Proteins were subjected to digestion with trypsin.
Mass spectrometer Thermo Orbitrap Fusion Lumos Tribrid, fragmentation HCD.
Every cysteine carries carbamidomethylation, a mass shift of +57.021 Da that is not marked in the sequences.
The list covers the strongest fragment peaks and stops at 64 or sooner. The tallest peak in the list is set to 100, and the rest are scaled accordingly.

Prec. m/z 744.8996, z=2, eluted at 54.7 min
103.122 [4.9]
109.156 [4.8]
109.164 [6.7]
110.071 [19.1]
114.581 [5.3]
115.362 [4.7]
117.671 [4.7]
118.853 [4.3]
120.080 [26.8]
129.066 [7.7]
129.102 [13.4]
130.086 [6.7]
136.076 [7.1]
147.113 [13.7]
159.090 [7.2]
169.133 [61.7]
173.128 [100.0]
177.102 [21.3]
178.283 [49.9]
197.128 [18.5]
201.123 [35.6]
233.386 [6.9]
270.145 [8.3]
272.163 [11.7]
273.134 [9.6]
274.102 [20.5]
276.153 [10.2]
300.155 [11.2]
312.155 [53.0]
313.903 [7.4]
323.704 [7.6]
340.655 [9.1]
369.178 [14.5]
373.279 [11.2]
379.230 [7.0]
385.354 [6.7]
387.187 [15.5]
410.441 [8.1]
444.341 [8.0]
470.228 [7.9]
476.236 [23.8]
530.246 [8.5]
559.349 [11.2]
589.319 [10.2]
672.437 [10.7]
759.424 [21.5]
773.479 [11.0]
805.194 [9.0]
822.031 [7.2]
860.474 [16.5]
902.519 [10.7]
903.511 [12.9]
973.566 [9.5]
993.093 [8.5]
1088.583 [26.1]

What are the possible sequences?
1. GFPVDLTGLIAEEK	very strong, 99%

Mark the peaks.
312.155 → int(PVD)
120.080 → F immonium
1088.583 → y10
476.236 → y4
759.424 → y7
177.102 → a2
860.474 → y8
387.187 → y3-H2O
147.113 → y1
129.102 → y1-H2O
272.163 → int(LTG)
276.153 → y2
589.319 → y5
973.566 → y9
130.086 → y1-NH3

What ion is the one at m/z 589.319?
The signal at m/z 589.319 is annotated y5: the last 5 residues (IAEEK), charge 1+.

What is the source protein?
Alanine--tRNA ligase, cytoplasmic (AARS1, P49588), residues 419 to 432.

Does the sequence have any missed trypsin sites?
Missed cleavages: none.

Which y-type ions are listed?
y1, y2, y4, y5, y7, y8, y9 and y10.